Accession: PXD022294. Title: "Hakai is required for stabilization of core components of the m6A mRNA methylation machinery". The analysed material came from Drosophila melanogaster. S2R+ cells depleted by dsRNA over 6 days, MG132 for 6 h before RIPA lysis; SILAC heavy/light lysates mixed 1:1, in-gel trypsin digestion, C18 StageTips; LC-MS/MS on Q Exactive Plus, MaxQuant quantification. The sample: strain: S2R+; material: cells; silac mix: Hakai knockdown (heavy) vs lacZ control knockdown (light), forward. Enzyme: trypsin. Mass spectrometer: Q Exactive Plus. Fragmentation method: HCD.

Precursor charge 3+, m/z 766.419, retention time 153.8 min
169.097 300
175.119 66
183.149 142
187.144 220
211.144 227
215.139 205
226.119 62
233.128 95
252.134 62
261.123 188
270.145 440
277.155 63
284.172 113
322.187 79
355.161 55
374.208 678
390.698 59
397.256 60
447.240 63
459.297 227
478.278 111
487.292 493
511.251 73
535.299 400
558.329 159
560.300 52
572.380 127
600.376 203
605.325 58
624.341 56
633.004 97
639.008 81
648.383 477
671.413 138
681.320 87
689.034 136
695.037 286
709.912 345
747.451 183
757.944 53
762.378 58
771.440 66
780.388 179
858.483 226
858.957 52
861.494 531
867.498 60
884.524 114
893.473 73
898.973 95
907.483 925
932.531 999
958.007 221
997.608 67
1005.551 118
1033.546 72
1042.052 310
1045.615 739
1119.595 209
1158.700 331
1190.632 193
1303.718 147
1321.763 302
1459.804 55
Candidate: LTPATPGAEGVLANFFNSLLHK
Match confidence: 99%
Alternatives: none
Modifications: none
Calculated monoisotopic mass: 2296.2216 Da
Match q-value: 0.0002
Protein's organism: Drosophila melanogaster
Precursor neutral mass: 2296.235 Da
Order taken from the database: L1-T2, P3-A4, G7-E9, G10-V11, F16-L19, H21-K22
Annotated peaks: 284.172 [y_2] | 397.256 [y_3] | 858.483 [y_7] | 1005.551 [y_8] | 1119.595 [y_9] | 560.300 [y_9^2] | 1190.632 [y_10] | 1303.718 [y_11] | 1459.804 [y_13] | 858.957 [y_16^2] | 907.483 [y_17^2] | 958.007 [y_18^2] | 1042.052 [y_20^2] | 695.037 [y_20^3] | 215.139 [b_2] | 898.973 [y_17-17^2] | 1033.546 [y_20-17^2] | 187.144 [a_2] | 226.119 [internal PGA] | 252.134 [internal TPA-18] | 270.145 [internal TPA] | 355.161 [internal PGAE] | 511.251 [internal PGAEGV]